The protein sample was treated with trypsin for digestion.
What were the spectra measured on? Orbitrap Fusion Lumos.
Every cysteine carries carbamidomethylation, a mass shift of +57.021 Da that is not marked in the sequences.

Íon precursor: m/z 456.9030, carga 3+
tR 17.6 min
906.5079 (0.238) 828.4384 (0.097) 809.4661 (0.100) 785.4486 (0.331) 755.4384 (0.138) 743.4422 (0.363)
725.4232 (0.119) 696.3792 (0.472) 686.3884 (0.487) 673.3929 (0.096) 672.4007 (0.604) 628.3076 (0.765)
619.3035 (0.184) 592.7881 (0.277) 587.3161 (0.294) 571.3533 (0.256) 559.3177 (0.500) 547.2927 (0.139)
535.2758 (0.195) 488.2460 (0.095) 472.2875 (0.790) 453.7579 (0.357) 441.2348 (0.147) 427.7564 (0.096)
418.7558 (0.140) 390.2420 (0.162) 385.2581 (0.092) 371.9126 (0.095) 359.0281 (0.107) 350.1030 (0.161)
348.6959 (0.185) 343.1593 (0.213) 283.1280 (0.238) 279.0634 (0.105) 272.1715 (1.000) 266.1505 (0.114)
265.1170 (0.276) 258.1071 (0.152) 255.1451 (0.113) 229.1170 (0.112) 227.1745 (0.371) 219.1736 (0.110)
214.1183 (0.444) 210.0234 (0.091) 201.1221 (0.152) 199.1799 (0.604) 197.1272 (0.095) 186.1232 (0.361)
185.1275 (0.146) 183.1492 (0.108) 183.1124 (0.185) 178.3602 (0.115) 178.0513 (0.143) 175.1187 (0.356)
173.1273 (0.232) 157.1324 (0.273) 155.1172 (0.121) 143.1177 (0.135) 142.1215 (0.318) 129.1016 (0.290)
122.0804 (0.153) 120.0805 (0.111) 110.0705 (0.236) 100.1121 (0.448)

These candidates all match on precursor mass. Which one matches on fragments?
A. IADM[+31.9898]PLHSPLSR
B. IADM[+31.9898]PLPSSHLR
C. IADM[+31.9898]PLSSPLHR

Selected: A, IADM[+31.9898]PLHSPLSR. The b and y ion matches total 12 for A, 10 for B and 10 for C.

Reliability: high, 90%
Ions assigned:
175.1187,y1
472.2875,y4
559.3177,y5
696.3792,y6
348.6959,y6 2+
809.4661,y7
906.5079,y8
453.7579,y8 2+
535.2758,y9 2+
592.7881,y10 2+
628.3076,y11 2+
185.1275,b2
619.3035,y11-H2O 2+
157.1324,a2
350.1030,int(ADM[+31.9898])
110.0705,imm(H)